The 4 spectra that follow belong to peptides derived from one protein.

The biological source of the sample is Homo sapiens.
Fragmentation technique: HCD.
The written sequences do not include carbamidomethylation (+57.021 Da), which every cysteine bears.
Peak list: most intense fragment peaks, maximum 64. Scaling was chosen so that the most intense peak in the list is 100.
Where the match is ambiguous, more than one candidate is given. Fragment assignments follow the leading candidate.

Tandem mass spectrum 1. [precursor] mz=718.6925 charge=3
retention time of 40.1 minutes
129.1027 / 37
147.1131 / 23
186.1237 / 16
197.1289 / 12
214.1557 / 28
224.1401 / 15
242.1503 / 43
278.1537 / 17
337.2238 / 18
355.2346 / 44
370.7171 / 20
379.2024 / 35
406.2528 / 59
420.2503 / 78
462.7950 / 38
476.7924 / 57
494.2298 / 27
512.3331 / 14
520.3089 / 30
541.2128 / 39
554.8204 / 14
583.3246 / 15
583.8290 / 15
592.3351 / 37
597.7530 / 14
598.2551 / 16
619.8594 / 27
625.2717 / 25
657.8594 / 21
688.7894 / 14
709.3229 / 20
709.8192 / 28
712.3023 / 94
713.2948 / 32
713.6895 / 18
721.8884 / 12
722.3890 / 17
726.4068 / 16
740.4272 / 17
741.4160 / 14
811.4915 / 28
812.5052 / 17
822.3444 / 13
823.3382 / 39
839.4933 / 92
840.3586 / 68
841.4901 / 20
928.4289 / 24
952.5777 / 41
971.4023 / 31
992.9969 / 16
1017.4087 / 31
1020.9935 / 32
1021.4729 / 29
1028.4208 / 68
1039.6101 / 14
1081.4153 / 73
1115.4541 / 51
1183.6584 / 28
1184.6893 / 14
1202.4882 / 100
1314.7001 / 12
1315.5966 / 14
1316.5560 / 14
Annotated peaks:
m/z 147.11: y1 +K
m/z 278.15: y2 +M
m/z 379.20: y3 +T
m/z 494.23: y4 +D
m/z 625.27: y5 +M
m/z 712.30: y6 +S
m/z 840.36: y7 +Q
m/z 971.40: y8 +M
m/z 1028.42: y9 +G
m/z 1115.45: y10 +S
m/z 1202.49: y11 +S
m/z 928.43: y17++
m/z 512.33: b4
m/z 740.43: b6 +PM
m/z 370.72: b6++
m/z 839.49: b7 +V
m/z 420.25: b7++
m/z 952.58: b8 +I
m/z 476.79: b8++
m/z 1039.61: b9 +S
m/z 520.31: b9++
m/z 1183.66: b11 +SG
m/z 592.34: b11++
m/z 1314.70: b12 +M
m/z 657.86: b12++
m/z 721.89: b13++ +Q
m/z 129.10: y1-H2O
m/z 822.34: y7-H2O
m/z 823.34: y7-NH3
m/z 554.82: b10-H2O++
m/z 583.32: b11-H2O++
m/z 186.12: internal KG
m/z 583.83: b11-H2O++ isotope
m/z 722.39: b13++ isotope
Likeliest peptide: [Acetyl]-KKGRPMVISSGMQSMDTMK, probability 98%

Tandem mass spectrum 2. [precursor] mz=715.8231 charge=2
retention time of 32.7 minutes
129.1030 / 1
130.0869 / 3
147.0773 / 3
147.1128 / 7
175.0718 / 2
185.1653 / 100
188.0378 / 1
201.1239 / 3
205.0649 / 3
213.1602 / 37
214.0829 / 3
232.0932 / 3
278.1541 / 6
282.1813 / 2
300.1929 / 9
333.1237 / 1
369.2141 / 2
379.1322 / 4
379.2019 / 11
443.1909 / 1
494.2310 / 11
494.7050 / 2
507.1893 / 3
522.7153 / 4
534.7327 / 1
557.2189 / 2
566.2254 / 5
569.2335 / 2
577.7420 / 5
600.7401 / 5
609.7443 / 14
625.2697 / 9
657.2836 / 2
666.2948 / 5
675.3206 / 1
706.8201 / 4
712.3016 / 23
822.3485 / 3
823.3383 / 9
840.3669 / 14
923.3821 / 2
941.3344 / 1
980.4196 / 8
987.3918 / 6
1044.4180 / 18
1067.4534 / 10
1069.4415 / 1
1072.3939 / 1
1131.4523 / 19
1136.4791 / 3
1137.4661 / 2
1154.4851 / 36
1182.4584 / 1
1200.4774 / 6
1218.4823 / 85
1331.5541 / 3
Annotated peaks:
m/z 147.11: y1 +K
m/z 278.15: y2 +M
m/z 379.20: y3 +T
m/z 494.23: y4 +D
m/z 625.27: y5 +M
m/z 712.30: y6 +S
m/z 840.37: y7 +Q
m/z 987.39: y8 +M[Oxidation]
m/z 1044.42: y9 +G
m/z 522.72: y9++
m/z 1131.45: y10 +S
m/z 566.23: y10++
m/z 1218.48: y11 +S
m/z 609.74: y11++
m/z 1331.55: y12 +I
m/z 666.29: y12++
m/z 213.16: b2 +VI
m/z 300.19: b3 +S
m/z 129.10: y1-H2O
m/z 130.09: y1-NH3
m/z 822.35: y7-H2O
m/z 823.34: y7-NH3
m/z 980.42: y9-CH4SO
m/z 1067.45: y10-CH4SO
m/z 557.22: y10-H2O++
m/z 1154.49: y11-CH4SO
m/z 1200.48: y11-H2O
m/z 577.74: y11-CH4SO++
m/z 600.74: y11-H2O++
m/z 657.28: y12-H2O++
m/z 282.18: b3-H2O
m/z 369.21: b4-H2O
m/z 185.17: a2
m/z 706.82: parent-H2O++
m/z 147.08: internal SS-CO
m/z 175.07: internal SS
m/z 201.12: internal IS
m/z 205.06: internal GM[Oxidation]
m/z 214.08: internal SSG-H2O
m/z 232.09: internal SSG
m/z 333.12: internal GM[Oxidation]Q
m/z 379.13: internal SSGM[Oxidation]
Likeliest peptide: VISSGM[Oxidation]QSMDTMK, probability 99%

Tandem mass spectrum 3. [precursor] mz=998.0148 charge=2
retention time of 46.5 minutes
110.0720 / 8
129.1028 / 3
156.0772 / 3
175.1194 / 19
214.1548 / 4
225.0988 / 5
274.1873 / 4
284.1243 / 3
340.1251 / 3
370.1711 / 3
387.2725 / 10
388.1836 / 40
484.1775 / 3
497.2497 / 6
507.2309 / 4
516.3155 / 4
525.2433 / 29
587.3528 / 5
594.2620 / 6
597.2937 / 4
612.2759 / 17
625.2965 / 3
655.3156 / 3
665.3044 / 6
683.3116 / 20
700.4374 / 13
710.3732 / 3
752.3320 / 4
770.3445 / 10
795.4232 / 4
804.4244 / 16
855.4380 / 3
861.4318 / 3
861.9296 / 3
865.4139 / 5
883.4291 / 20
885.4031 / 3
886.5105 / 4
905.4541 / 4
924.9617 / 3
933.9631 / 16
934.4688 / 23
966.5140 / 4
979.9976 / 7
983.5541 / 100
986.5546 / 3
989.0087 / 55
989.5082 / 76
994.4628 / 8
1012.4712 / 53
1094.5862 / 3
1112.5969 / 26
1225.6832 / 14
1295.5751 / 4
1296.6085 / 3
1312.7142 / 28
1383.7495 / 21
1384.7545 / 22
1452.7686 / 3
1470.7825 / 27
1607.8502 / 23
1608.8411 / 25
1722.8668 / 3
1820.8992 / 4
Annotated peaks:
m/z 175.12: y1 +R
m/z 274.19: y2 +V
m/z 387.27: y3 +L
m/z 516.32: y4 +E
m/z 587.35: y5 +A
m/z 700.44: y6 +L
m/z 983.55: y9 +PGE
m/z 1112.60: y10 +E
m/z 1225.68: y11 +L
m/z 1312.71: y12 +S
m/z 1383.75: y13 +A
m/z 1470.78: y14 +S
m/z 1607.85: y15 +H
m/z 804.42: y15++
m/z 1722.87: y16 +D
m/z 905.45: y17++ +S
m/z 933.96: y18++ +G
m/z 388.18: b4
m/z 525.24: b5 +H
m/z 612.28: b6 +S
m/z 683.31: b7 +A
m/z 770.34: b8 +S
m/z 883.43: b9 +L
m/z 1012.47: b10 +E
m/z 1820.90: b18
m/z 1094.59: y10-H2O
m/z 1452.77: y14-H2O
m/z 795.42: y15-H2O++
m/z 924.96: y18-H2O++
m/z 370.17: b4-H2O
m/z 507.23: b5-H2O
m/z 594.26: b6-H2O
m/z 665.30: b7-H2O
m/z 752.33: b8-H2O
m/z 865.41: b9-H2O
m/z 994.46: b10-H2O
m/z 497.25: a5
m/z 655.32: a7
m/z 855.44: a9
m/z 989.01: parent-H2O++
m/z 989.51: parent-NH3++
m/z 225.10: internal HS
m/z 284.12: internal EPG
m/z 340.13: internal SDH
m/z 597.29: internal PGELAE
m/z 110.07: imm H
m/z 934.47: y18++ isotope
m/z 1384.75: y13 isotope
m/z 1608.84: y15 isotope
Likeliest peptide: KGSDHSASLEPGELAELVR, probability 99%

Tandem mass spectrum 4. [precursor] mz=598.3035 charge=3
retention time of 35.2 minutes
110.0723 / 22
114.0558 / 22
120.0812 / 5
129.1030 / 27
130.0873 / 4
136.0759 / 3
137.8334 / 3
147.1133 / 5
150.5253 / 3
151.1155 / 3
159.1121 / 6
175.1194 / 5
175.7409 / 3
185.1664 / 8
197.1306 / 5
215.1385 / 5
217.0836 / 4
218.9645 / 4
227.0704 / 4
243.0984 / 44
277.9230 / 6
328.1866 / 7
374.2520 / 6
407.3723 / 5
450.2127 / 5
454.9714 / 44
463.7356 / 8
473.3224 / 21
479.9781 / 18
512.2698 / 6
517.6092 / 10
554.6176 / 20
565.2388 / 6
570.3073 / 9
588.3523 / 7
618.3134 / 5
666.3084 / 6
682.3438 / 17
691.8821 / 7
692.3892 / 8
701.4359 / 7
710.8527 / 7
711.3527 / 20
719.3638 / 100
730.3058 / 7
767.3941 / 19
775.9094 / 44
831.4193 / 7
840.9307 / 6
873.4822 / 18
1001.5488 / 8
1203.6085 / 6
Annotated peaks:
m/z 175.12: y1 +R
m/z 374.25: y3 +AK
m/z 473.32: y4 +V
m/z 588.35: y5 +D
m/z 701.44: y6 +L
m/z 873.48: y8 +GD
m/z 1001.55: y9 +Q
m/z 719.36: y13++
m/z 775.91: y14++ +I
m/z 517.61: y14+++
m/z 114.06: b1 +[Acetyl]-A
m/z 243.10: b2 +E
m/z 618.31: y11-NH3++
m/z 682.34: y12-NH3++
m/z 710.85: y13-NH3++
m/z 767.39: y14-NH3++
m/z 831.42: y15-H2O++
m/z 328.19: a3
m/z 110.07: imm H
Likeliest peptide: [Acetyl]-AEIGQNHQGDLDVAKR, probability 99%

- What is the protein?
  N-acetylneuraminate-9-phosphate synthase (NANS, Q9NR45).

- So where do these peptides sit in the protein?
  AEIGQNHQGDLDVAKR (23-38), KKGRPMVISSGMQSMDTMK (148-166), VISSGMQSMDTMK (154-166), KGSDHSASLEPGELAELVR (246-264).

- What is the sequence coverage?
  Residues covered: 54; residues in the protein: 359; coverage: 15%.